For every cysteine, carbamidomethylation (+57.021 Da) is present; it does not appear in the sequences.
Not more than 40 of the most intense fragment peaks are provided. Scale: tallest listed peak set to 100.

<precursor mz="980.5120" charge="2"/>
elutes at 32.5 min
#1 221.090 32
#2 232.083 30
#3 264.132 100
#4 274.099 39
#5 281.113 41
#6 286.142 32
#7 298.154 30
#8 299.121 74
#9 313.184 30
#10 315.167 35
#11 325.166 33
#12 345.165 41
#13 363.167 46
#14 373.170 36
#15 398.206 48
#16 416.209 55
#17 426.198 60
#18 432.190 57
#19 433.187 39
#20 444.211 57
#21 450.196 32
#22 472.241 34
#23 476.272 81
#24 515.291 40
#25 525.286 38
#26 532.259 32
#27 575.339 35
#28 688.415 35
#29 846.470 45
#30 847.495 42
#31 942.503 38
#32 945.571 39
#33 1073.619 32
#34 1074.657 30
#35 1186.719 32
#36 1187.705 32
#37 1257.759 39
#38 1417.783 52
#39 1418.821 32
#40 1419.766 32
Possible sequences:
* TGDGLVCALQVSALVLESK - firm
Modified residues: only the fixed ones
Calculated mass: 1959.0347 Da
Precursor mass error: -12.9 ppm
Backbone bonds with an ion: 10 of 18
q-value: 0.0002
Order not fixed by the main ion series: T1-D3, G4-L5, V11-A13, L16-K19
Assigned peaks: {"b3": 274.099, "int(DGL)": 286.142, "int(QVS)": 315.167, "b5-H2O": 426.198, "b5": 444.211, "y4": 476.272, "y5": 575.339, "y6": 688.415, "y9": 945.571, "y10": 1073.619, "y11": 1186.719, "y12": 1257.759, "y13": 1417.783}

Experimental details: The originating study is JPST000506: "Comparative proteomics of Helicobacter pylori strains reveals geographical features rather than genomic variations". The proteins underwent trypsin digestion.